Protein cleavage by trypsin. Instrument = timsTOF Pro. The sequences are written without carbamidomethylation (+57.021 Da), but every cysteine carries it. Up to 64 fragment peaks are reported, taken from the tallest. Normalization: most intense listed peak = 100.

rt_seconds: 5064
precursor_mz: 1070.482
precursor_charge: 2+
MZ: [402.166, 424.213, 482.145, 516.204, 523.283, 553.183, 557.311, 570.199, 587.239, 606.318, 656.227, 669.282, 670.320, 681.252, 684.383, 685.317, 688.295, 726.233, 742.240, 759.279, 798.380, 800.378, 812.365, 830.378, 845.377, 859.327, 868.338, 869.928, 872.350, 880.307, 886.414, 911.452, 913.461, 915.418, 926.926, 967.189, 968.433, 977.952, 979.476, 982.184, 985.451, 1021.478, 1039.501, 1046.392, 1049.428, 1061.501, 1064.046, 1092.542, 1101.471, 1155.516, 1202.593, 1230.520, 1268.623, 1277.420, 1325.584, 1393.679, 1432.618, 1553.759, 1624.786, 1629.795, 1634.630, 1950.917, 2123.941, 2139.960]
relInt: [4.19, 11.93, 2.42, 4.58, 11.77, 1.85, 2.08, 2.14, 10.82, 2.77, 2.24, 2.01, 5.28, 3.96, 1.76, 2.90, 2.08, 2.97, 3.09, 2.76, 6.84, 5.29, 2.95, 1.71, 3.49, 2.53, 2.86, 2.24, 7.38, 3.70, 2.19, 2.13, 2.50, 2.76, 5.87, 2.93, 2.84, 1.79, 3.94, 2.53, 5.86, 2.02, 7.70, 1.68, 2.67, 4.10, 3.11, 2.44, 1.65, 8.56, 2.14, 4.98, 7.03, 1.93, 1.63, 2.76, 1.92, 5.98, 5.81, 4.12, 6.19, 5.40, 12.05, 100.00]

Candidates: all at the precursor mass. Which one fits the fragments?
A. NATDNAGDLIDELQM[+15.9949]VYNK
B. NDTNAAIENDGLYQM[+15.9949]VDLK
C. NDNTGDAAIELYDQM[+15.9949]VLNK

A (NATDNAGDLIDELQM[+15.9949]VYNK).

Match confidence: 0.99
Peak identities: 424.213 (y3), 523.283 (y4), 670.320 (y5), 798.380 (y6), 911.452 (y7), 1155.516 (y9), 1268.623 (y10), 1553.759 (y13), 1624.786 (y14), 869.928 (y15++), 977.952 (y17++), 402.166 (b4), 516.204 (b5), 587.239 (b6), 759.279 (b8), 985.451 (b10), 606.318 (y5-CH4SO), 968.433 (b10-NH3), 1325.584 (b13-NH3), 1061.501 (p-H2O++)